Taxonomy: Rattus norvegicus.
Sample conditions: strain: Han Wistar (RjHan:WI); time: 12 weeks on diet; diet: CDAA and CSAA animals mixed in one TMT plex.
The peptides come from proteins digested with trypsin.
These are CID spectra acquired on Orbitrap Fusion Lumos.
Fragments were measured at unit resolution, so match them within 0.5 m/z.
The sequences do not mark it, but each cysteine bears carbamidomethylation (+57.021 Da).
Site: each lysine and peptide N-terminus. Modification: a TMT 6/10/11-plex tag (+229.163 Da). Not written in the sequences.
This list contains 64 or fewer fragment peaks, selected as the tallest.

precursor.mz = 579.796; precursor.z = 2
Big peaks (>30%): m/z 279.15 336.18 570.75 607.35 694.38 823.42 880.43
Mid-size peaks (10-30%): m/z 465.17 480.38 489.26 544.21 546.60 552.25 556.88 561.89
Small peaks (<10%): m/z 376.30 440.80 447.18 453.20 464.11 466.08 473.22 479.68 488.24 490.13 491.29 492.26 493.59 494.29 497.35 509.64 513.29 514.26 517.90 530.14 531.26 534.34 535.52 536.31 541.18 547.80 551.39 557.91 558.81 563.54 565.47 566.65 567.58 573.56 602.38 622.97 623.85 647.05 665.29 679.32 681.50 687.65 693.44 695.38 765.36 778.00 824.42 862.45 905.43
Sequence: TYLSEGPY
Confidence in the match: 99%
PTMs: only the fixed ones; Elemental formula: C51[13C]4H80N9[15N]O17; Monoisotopic mass: 1157.5807 Da; Bonds covered: 5 of 7; Neutral mass: 1157.577 Da; Termini: one end was not made by the enzyme; Stretches of unproven order: T1-Y2, P7-Y8
Interpreted peaks:
| m/z | ion |
|---|---|
| 279.15 | y2 +PY |
| 336.18 | y3 +G |
| 465.17 | y4 +E |
| 552.25 | y5 +S |
| 665.29 | y6 +L |
| 494.29 | b2 +TY |
| 607.35 | b3 +L |
| 694.38 | b4 +S |
| 823.42 | b5 +E |
| 880.43 | b6 +G |
| 447.18 | y4-H2O |
| 862.45 | b6-H2O |
| 570.75 | precursor-H2O++ |
| 466.08 | y4 isotope |
| 695.38 | b4 isotope |
| 824.42 | b5 isotope |